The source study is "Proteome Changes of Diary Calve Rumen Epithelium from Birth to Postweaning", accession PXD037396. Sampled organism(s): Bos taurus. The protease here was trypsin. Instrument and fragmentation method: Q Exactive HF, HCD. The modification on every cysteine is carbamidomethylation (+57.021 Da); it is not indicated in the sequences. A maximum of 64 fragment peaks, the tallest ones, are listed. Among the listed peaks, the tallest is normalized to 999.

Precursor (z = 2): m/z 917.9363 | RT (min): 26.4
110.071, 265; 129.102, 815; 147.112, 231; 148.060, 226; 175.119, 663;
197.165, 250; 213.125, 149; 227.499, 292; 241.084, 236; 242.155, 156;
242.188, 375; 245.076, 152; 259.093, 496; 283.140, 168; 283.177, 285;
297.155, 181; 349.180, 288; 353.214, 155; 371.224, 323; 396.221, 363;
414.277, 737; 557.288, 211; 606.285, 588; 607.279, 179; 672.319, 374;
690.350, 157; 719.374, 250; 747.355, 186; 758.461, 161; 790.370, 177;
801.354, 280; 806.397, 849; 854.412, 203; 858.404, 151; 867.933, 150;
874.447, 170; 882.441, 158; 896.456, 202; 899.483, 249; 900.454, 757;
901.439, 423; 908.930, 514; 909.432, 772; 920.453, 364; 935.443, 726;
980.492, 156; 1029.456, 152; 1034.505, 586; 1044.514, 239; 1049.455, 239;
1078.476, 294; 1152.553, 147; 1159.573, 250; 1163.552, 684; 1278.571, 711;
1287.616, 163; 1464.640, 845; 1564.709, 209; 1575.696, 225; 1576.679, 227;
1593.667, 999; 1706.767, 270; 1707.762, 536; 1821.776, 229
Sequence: KLEGEDEVESLGAESSR (confidence 99%)
Modified residues: none; Formula: C74H123N21O33; Calculated monoisotopic mass: 1833.8592 Da; Error: -0.6 ppm; Matched intensity: 53%; Bonds covered: 12 of 16; Neutral mass: 1833.858 Da; Residues the ladder does not order: G4-E5, G12-E14
Identified fragments:
110.071, 265 (?); 129.102, 815 (?); 147.112, 231 (?); 148.060, 226 (?); 175.119, 663 (y1);
197.165, 250 (?); 213.125, 149 (?); 227.499, 292 (?); 241.084, 236 (?); 242.155, 156 (?);
242.188, 375 (b2); 245.076, 152 (int. ED); 259.093, 496 (?); 283.140, 168 (?); 283.177, 285 (?);
297.155, 181 (?); 349.180, 288 (y3); 353.214, 155 (b3-H2O); 371.224, 323 (b3); 396.221, 363 (?);
414.277, 737 (?); 557.288, 211 (b5); 606.285, 588 (y6); 607.279, 179 (?); 672.319, 374 (b6);
690.350, 157 (?); 719.374, 250 (y7); 747.355, 186 (?); 758.461, 161 (?); 790.370, 177 (?);
801.354, 280 (b7); 806.397, 849 (y8); 854.412, 203 (?); 858.404, 151 (?); 867.933, 150 (?);
874.447, 170 (?); 882.441, 158 (?); 896.456, 202 (?); 899.483, 249 (?); 900.454, 757 (?);
901.439, 423 (?); 908.930, 514 (p-H2O(2+)); 909.432, 772 (p-NH3(2+)); 920.453, 364 (?); 935.443, 726 (y9);
980.492, 156 (?); 1029.456, 152 (b9); 1034.505, 586 (y10); 1044.514, 239 (?); 1049.455, 239 (?);
1078.476, 294 (?); 1152.553, 147 (?); 1159.573, 250 (?); 1163.552, 684 (y11); 1278.571, 711 (y12);
1287.616, 163 (?); 1464.640, 845 (y14); 1564.709, 209 (?); 1575.696, 225 (y15-H2O); 1576.679, 227 (y15-NH3);
1593.667, 999 (y15); 1706.767, 270 (y16); 1707.762, 536 (y16+i); 1821.776, 229 (?)